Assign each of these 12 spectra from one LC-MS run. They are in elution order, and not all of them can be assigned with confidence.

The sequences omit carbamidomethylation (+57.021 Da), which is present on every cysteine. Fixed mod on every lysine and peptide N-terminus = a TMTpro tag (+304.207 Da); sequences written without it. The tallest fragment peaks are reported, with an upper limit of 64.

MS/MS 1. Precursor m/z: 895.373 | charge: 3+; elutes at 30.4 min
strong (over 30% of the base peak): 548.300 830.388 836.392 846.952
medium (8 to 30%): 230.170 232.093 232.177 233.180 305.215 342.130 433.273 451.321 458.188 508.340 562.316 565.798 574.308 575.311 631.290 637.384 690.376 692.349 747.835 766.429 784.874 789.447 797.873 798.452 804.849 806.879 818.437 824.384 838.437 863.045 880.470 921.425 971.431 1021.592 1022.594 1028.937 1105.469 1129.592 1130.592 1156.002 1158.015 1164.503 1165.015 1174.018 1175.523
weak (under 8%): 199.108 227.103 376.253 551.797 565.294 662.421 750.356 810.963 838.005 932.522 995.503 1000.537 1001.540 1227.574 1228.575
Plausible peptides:
- QN[+0.9840]GS[+79.9663]NDS[+79.9663]DRYSDNEEGK - more likely than not
Neutral mass: 2683.097 Da
Explained peaks:
- intact tag, 305.215
- b1, 433.273
- y1, 451.321
- y2, 508.340
- b2, 548.300
- y3, 637.384
- y9-H2O++, 692.349
- y10-NH3++, 750.356
- y4, 766.429
- y5, 880.470
- y6, 995.503
- y8-H2O, 1227.574
- y8-NH3, 1228.575

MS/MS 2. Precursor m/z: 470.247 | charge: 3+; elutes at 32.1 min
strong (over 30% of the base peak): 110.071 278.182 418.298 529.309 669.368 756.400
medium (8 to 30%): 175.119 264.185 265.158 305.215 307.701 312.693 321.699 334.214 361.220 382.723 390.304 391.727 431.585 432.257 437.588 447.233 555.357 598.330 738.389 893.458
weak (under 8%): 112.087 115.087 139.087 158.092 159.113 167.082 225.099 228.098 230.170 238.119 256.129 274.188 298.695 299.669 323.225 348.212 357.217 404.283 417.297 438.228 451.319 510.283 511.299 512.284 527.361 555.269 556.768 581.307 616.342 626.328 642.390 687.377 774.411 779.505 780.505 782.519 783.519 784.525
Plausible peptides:
- LHSAS[+79.9663]PASVR - almost certain
Explained intensity: 79% | Bond coverage: 9 of 9 | Protein's organism: Homo sapiens | Neutral mass: 1407.719 Da
Explained peaks:
- imm H, 110.071
- imm R-NH3, 112.087
- y1-NH3, 158.092
- y1, 175.119
- int HS, 225.099
- int PAS-H2O, 238.119
- int PAS, 256.129
- y5++, 265.158
- y2, 274.188
- b2++, 278.182
- y6-H3PO4++, 299.669
- intact tag, 305.215
- b3-H2O++, 312.693
- b3++, 321.699
- b4-H2O++, 348.212
- b4++, 357.217
- y3, 361.220
- a1, 390.304
- b5-H3PO4++, 391.727
- b1, 418.298
- y4, 432.257
- precursor-H3PO4+++, 437.588
- y9-H3PO4++, 447.233
- y5-H2O, 511.299
- y5-NH3, 512.284
- a2, 527.361
- y5, 529.309
- b2, 555.357
- y6-H3PO4, 598.330
- b3, 642.390
- y7-H3PO4, 669.368
- y8-H3PO4, 756.400
- y9-H3PO4, 893.458

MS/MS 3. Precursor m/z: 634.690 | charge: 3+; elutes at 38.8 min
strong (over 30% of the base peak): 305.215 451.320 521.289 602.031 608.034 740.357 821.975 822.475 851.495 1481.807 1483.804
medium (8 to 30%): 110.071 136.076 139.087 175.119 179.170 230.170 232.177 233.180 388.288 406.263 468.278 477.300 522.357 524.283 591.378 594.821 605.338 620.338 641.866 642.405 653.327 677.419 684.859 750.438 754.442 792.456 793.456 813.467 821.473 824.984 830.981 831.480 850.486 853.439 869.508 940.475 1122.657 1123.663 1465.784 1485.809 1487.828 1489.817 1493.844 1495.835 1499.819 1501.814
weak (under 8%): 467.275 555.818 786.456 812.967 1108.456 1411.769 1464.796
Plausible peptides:
- TDKPYS[+79.9663]AK - almost certain
Explained intensity: 29% | Bond coverage: 5 of 7 | Protein's organism: Homo sapiens | Neutral mass: 1901.048 Da
Explained peaks:
- imm Y, 136.076
- intact tag, 305.215
- b1, 406.263
- y1, 451.320
- b3++, 477.300
- b2, 521.289
- y2, 522.357
- y3-H3PO4, 591.378
- precursor-H3PO4+++, 602.031
- b6-H3PO4++, 641.866
- y6-H3PO4++, 642.405
- y4-H3PO4, 754.442
- y5-H3PO4, 851.495

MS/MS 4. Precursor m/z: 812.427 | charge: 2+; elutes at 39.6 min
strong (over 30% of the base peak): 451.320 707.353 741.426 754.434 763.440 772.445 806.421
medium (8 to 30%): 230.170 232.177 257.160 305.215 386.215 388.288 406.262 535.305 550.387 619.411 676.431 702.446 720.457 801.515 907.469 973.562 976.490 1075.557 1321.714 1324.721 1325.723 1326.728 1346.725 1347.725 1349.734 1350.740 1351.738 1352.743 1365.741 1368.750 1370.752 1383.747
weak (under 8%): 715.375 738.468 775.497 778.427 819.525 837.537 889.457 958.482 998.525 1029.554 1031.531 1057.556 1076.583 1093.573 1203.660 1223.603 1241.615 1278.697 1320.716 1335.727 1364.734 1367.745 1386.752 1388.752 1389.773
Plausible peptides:
- TEGDVTS[+79.9663]VK - almost certain
Explained intensity: 43% | Bond coverage: 7 of 8 | Protein's organism: Homo sapiens | Neutral mass: 1622.839 Da
Explained peaks:
- intact tag, 305.215
- b1, 406.262
- y1, 451.320
- b2, 535.305
- y2, 550.387
- y3-H3PO4, 619.411
- b4, 707.353
- y4-H3PO4, 720.457
- precursor-H3PO4++, 763.440
- a5, 778.427
- b5, 806.421
- y5-H3PO4, 819.525
- b6-H2O, 889.457
- b6, 907.469
- b7-H3PO4, 976.490
- b8-H3PO4, 1075.557

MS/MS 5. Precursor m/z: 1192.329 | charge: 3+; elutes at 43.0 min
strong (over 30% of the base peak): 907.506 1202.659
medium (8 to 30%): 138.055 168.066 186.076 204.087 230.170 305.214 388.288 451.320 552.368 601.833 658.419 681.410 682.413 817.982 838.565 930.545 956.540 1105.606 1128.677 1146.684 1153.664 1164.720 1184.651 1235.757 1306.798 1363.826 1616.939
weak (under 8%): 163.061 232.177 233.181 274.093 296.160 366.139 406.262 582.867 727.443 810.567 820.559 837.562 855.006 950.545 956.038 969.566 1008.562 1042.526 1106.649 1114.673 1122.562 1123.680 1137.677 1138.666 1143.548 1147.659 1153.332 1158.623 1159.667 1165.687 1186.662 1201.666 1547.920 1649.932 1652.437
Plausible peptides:
- TKPTQAAGPSS[+79.9663]PQKPPTPEETK at M+1 - highly likely
- TKPTQAAGPS[+79.9663]SPQKPPTPEETK at M+1 - less likely
Explained intensity: 62% | Bond coverage: 15 of 21 | Protein's organism: Homo sapiens | Neutral mass: 3573.965 Da (M+1 peak)
Explained peaks for the leading candidate:
- int PPT, 296.160
- intact tag, 305.214
- b1, 406.262
- y1, 451.320
- y2, 552.368
- b5++, 582.867
- y8++, 601.833
- int PQK, 658.419
- y3, 681.410
- b8++, 682.413
- a2, 810.567
- y9++, 817.982
- b2-H2O, 820.559
- b2, 838.565
- y5, 907.506
- y11++, 930.545
- y6, 1008.562
- y7, 1105.606
- b14-H3PO4++, 1137.677
- b5, 1164.720
- y8-H2O, 1184.651
- b14++, 1186.662
- y8, 1202.659
- b6, 1235.757
- b7, 1306.798
- b8, 1363.826
- b11-H3PO4, 1616.939

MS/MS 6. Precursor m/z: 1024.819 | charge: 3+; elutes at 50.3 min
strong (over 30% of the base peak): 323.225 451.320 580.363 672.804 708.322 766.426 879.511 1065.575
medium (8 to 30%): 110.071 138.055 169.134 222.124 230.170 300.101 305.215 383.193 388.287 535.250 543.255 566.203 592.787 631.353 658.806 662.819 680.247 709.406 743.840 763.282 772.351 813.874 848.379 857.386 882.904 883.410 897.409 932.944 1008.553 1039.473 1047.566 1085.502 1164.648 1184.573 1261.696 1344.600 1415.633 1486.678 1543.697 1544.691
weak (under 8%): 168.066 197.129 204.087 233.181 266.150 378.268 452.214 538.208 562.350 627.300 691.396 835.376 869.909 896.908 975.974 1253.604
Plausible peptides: no peptide assigned
Neutral mass: 3071.435 Da

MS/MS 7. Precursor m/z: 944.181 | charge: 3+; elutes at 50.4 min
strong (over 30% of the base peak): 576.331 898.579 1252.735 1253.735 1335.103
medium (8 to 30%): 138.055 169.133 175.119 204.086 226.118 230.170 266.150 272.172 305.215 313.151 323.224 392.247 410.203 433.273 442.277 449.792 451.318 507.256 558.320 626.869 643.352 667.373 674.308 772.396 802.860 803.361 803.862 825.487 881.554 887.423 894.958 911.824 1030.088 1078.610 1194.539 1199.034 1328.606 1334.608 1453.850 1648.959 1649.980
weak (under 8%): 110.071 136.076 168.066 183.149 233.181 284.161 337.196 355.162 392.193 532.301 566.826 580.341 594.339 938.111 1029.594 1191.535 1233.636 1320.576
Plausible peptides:
- QLVGRTFSDGLATRTLQPPESPR - about even
Neutral mass: 2829.521 Da
Explained peaks:
- y1, 175.119
- y2, 272.172
- intact tag, 305.215
- b1, 433.273

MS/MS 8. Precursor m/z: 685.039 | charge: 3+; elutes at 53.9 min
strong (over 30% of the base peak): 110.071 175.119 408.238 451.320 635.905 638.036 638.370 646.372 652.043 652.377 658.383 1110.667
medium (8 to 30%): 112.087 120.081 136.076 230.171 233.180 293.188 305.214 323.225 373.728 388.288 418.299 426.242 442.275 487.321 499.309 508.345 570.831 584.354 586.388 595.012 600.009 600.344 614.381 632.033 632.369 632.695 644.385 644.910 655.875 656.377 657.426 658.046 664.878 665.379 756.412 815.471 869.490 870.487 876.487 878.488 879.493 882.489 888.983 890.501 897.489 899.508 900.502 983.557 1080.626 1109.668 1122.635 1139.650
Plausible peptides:
- DRLGS[+79.9663]PLAVDEALRR at M+1 - more likely than not
Neutral mass: 2052.095 Da (M+1 peak)
Explained peaks:
- imm R-NH3, 112.087
- y1, 175.119
- intact tag, 305.214
- b4++, 373.728
- b5-H3PO4++, 408.238
- y5, 644.385
- precursor-H3PO4+++, 652.043
- precursor-H3PO4+++ isotope, 652.377
- b10-H3PO4++, 655.875
- b10-H3PO4++ isotope, 656.377
- b5-H3PO4, 815.471
- b14-H3PO4++, 890.501
- y10-NH3, 1122.635
- y10, 1139.650

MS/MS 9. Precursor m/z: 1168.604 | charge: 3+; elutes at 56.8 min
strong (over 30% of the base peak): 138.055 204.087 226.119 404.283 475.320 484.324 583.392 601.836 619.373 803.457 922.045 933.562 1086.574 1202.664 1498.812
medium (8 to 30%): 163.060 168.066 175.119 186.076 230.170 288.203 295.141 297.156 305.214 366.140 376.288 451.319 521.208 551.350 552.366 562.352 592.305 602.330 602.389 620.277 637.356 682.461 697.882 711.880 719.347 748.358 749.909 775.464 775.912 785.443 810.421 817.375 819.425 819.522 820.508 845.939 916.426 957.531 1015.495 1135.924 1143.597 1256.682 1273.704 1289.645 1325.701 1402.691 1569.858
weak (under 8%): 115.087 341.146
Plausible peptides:
- VASGPSPGEGIS[+79.9663]PQSAQAPQAPGDNHVVPVLR - highly likely
- VASGPSPGEGISPQS[+79.9663]AQAPQAPGDNHVVPVLR - less likely
Explained intensity: 71% | Bond coverage: 20 of 31 | Protein's organism: Homo sapiens | Neutral mass: 3502.790 Da
Explained peaks for the leading candidate:
- y1, 175.119
- int PQ, 226.119
- y2, 288.203
- int QAP, 297.156
- intact tag, 305.214
- int PGEG, 341.146
- a1, 376.288
- b1, 404.283
- b2, 475.320
- y4, 484.324
- int PGDNH, 521.208
- b3, 562.352
- y5, 583.392
- y11++, 601.836
- b4, 619.373
- int PGDNHV, 620.277
- y12++, 637.356
- y6, 682.461
- y14++, 749.909
- a6, 775.464
- b6, 803.457
- y7, 819.522
- y8, 933.562
- b8, 957.531
- b9, 1086.574
- precursor-H3PO4+++, 1135.924
- b10, 1143.597
- y11, 1202.664
- b11, 1256.682
- y12, 1273.704
- b12-H3PO4, 1325.701
- y14, 1498.812
- y15, 1569.858

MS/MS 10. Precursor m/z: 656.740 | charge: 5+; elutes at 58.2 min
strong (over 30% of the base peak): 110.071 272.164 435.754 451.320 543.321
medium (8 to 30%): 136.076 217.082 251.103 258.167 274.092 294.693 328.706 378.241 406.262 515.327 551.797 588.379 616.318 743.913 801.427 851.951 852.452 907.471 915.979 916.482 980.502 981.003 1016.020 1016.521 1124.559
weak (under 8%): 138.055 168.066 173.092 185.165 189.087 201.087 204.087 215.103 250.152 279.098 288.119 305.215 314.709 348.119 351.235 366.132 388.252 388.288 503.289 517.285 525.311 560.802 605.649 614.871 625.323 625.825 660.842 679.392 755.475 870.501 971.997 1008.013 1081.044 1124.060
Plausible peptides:
- THIVDYSEAEQTDEELREEIHK - almost certain
Explained intensity: 87% | Bond coverage: 18 of 21 | Protein's organism: Homo sapiens | Neutral mass: 3278.664 Da
Explained peaks:
- imm H, 110.071
- imm Y, 136.076
- int EA-CO, 173.092
- int SE-CO, 189.087
- int EA, 201.087
- int VD, 215.103
- int SE, 217.082
- int YS, 251.103
- b2++, 272.164
- int DY, 279.098
- int SEA, 288.119
- y2++, 294.693
- intact tag, 305.215
- b3++, 328.706
- int DYS-H2O, 348.119
- y3++, 351.235
- int DYS, 366.132
- b4++, 378.241
- b1, 406.262
- b5++, 435.754
- y1, 451.320
- a2, 515.327
- b6++, 517.285
- b2-H2O, 525.311
- b2, 543.321
- b7-H2O++, 551.797
- b7++, 560.802
- y2, 588.379
- y7++, 614.871
- b8-H2O++, 616.318
- b8++, 625.323
- b8++ isotope, 625.825
- b9++, 660.842
- y8++, 679.392
- y9++, 743.913
- b4, 755.475
- y10++, 801.427
- y11++, 851.951
- y11++ isotope, 852.452
- b5, 870.501
- y12-NH3++, 907.471
- y12++, 915.979
- y12++ isotope, 916.482
- y13++, 980.502
- y13++ isotope, 981.003
- y14++, 1016.020
- y14++ isotope, 1016.521
- y16++, 1124.060
- y16++ isotope, 1124.559

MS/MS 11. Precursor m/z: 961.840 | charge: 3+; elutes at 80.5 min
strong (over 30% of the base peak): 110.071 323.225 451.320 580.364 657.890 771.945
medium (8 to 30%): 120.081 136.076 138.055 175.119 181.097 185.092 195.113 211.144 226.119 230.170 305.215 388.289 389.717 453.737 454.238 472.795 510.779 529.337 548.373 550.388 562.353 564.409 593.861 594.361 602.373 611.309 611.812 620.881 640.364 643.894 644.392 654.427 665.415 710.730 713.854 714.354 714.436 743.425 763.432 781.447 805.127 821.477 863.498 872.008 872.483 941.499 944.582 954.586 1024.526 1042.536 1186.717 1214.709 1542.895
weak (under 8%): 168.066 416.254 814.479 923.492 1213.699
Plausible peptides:
- RIQEIIEQLDVTTS[+79.9663]EYEK at M+1 - highly likely
- RIQEIIEQLDVTT[+79.9663]SEYEK at M+1 - less likely
Explained intensity: 52% | Bond coverage: 13 of 17 | Protein's organism: Homo sapiens | Neutral mass: 2882.498 Da (M+1 peak)
Explained peaks for the leading candidate:
- imm Y, 136.076
- intact tag, 305.215
- b4++, 416.254
- y1, 451.320
- b5++, 472.795
- b6++, 529.337
- y2-H2O, 562.353
- y2, 580.364
- b7++, 593.861
- b7++ isotope, 594.361
- b8++, 657.890
- b9++, 714.436
- y3, 743.425
- b10-NH3++, 763.432
- b10++, 771.945
- b4-NH3, 814.479
- b11++, 821.477
- b12-NH3++, 863.498
- b12++, 872.008
- y4, 872.483
- y5-H3PO4, 941.499
- b5, 944.582
- y6-H3PO4, 1042.536
- b7, 1186.717
- b10, 1542.895

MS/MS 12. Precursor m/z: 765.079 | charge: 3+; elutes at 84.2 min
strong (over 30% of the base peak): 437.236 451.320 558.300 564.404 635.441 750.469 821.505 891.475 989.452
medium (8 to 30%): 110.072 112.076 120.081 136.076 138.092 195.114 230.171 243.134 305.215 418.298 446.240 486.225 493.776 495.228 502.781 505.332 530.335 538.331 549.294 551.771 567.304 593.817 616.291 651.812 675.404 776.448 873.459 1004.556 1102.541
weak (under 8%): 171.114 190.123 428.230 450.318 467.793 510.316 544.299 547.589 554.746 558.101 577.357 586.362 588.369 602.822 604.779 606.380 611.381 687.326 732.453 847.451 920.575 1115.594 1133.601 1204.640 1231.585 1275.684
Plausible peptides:
- LSTS[+79.9663]TDLEAAVADALK - more likely than not
- LSTST[+79.9663]DLEAAVADALK - less likely
Protein's organism: Homo sapiens | Neutral mass: 2292.215 Da
Explained peaks for the leading candidate:
- int AV, 171.114
- int LE, 243.134
- intact tag, 305.215
- b1, 418.298
- y1, 451.320
- b2, 505.332
- y2, 564.404
- b3-H2O, 588.369
- b3, 606.380
- y3, 635.441
- b4-H3PO4, 675.404
- y4-H2O, 732.453
- y4, 750.469
- b5-H3PO4, 776.448
- y5, 821.505
- b6-H3PO4, 891.475
- y6, 920.575
- b6, 989.452
- b7-H3PO4, 1004.556
- b7, 1102.541
- b8-H3PO4, 1133.601
- b9-H3PO4, 1204.640
- b8, 1231.585
- b10-H3PO4, 1275.684

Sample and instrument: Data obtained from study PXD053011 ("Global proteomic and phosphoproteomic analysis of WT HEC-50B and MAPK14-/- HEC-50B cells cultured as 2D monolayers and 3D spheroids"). Taxonomy: Homo sapiens. Conditions of this sample: strain: HEC-50B; material: cells; time: 12 days culture; extract: phosphopeptides (Fe-NTA enrichment); mixed conditions: wild type and MAPK14 knockout, 2D monolayer and 3D spheroid; fraction: 2. Proteins were subjected to digestion with trypsin. Note that the data were acquired on Orbitrap Exploris 480 with HCD fragmentation.